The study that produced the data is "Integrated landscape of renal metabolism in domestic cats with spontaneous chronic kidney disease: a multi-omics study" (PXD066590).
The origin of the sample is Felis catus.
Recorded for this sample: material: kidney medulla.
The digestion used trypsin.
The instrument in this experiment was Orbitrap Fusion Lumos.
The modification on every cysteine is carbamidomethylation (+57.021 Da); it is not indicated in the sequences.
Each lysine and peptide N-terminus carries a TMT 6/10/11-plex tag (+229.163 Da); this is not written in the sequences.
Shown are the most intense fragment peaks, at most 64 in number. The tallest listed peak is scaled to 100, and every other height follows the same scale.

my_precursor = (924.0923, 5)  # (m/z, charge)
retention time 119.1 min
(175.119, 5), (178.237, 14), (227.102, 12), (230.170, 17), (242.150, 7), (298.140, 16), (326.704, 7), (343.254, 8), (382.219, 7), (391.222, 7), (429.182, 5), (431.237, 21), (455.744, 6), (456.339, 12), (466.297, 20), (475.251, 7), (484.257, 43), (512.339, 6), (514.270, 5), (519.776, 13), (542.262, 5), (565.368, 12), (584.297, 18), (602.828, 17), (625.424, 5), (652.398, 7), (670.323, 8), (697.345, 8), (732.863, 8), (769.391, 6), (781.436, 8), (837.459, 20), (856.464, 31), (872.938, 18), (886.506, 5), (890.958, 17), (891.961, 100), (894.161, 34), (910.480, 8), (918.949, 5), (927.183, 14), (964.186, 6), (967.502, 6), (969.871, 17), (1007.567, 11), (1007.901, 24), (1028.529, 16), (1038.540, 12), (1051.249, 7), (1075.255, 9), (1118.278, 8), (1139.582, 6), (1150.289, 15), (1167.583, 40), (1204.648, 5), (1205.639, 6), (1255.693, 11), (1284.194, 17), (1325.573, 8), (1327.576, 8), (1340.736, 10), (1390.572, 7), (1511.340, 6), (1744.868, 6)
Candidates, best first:
#1 VHVSEEGAEPEAMLQVLGPKPTLPAGAEDTAKEDAANR isolated at M+1, probability 90%
Molecular formula: C191[13C]12H331N50[15N]3O66S | Calculated mass: 4614.4208 Da | Intensity explained: 74% | Bond coverage: 21 of 37 | Residues the ladder does not order: V1-H2, P10-E11, P19-K20, P21-L23, P24-D29, T30-D34, A35-N37
Interpreted peaks: 175.119 [y1+] | 227.102 [internal EP] | 230.170 [intact tag] | 242.150 [internal LQ] | 298.140 [internal AEP] | 326.704 [b4++] | 382.219 [b5-H2O++] | 391.222 [b5++] | 429.182 [internal PEAM] | 431.237 [y4+] | 455.744 [b6++] | 466.297 [b2+] | 475.251 [b7-H2O++] | 484.257 [b7++] | 512.339 [internal GPK] | 519.776 [b8++] | 542.262 [internal PEAML] | 565.368 [b3+] | 584.297 [b9++] | 602.828 [y9++] | 625.424 [internal LGPK] | 652.398 [b4+] | 670.323 [internal PEAMLQ] | 697.345 [b11++] | 732.863 [b12++] | 781.436 [b5+] | 837.459 [y20+++] | 856.464 [y21+++] | 872.938 [y15++] | 894.161 [y22+++] | 910.480 [b6+] | 918.949 [b15++] | 927.183 [y23+++] | 967.502 [b7+] | 969.871 [y24+++] | 1007.567 [y25+++] | 1007.901 [y25+++ isotope] | 1028.529 [y18++] | 1038.540 [b8+] | 1051.249 [y26+++] | 1150.289 [y29+++] | 1167.583 [b9+] | 1204.648 [y9+] | 1255.693 [y20++] | 1284.194 [y21++] | 1340.736 [y22++] | 1511.340 [b25-H2O++] | 1744.868 [y15+]